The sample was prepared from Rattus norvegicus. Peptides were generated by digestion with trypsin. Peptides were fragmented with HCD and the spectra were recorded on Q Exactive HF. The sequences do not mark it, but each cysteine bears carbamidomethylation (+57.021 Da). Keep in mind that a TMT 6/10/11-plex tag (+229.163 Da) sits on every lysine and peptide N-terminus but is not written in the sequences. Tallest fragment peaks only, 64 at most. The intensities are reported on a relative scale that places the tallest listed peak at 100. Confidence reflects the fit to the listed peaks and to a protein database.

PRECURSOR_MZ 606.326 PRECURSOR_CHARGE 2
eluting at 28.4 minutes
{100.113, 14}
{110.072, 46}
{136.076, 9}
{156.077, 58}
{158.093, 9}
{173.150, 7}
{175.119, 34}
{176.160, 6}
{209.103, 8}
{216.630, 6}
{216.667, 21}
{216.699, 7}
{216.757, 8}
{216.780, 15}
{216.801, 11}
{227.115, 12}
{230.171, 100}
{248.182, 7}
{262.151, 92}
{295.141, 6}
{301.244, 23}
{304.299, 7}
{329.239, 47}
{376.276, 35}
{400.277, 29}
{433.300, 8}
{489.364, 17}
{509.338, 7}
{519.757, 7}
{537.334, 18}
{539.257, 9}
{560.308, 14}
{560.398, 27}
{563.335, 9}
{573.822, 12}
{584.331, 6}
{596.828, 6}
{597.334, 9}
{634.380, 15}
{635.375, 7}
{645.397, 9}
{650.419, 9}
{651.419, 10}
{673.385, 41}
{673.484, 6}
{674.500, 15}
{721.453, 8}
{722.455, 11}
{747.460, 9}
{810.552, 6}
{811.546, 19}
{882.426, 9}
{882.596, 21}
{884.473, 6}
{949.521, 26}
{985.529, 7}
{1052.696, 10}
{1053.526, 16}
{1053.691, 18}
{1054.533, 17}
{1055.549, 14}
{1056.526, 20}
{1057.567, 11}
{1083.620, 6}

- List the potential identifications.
  CLGIPNTAH
Probability correct: 98%
Also possible: n/a

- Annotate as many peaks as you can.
  156.077 = y1 +H | 227.115 = y2 +A | 539.257 = y5 +PNT | 560.308 = b3 +CLG | 673.385 = b4 +I | 884.473 = b6 +PN | 985.529 = b7 +T | 209.103 = y2-18 | 645.397 = a4 | 110.072 = imm H | 230.171 = cleaved tag

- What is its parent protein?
  Splicing factor 3a, subunit 3 (Sf3a3, Q4KLI7), residues 437 to 445; the same sequence is also encoded elsewhere (other genes: 1).

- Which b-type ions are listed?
  b3, b4, b6 and b7.